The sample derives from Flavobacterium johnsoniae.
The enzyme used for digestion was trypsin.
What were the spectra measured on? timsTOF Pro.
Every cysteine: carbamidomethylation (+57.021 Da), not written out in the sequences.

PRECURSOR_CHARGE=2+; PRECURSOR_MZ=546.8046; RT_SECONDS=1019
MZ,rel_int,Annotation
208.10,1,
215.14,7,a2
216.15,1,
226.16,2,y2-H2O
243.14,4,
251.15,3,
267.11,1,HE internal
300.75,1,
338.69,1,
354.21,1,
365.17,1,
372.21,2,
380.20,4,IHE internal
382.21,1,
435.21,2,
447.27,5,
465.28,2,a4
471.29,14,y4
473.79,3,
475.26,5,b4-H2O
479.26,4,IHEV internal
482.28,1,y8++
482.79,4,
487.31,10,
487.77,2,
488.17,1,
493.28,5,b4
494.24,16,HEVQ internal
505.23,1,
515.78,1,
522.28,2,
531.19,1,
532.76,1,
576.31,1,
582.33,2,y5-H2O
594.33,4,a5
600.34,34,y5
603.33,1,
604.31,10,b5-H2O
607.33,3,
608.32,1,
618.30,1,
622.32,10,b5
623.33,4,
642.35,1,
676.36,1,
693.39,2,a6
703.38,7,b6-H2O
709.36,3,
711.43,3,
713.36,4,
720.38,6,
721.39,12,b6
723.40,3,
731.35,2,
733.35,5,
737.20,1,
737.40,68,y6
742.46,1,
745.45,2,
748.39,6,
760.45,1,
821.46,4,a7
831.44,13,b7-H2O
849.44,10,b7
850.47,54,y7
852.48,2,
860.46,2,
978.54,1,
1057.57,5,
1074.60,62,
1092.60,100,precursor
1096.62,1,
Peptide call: EIIHEVQPK, high, 99%
Share of listed intensity explained: 69%; Cleavages seen: 7 of 8; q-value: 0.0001; Measured neutral mass: 1091.595 Da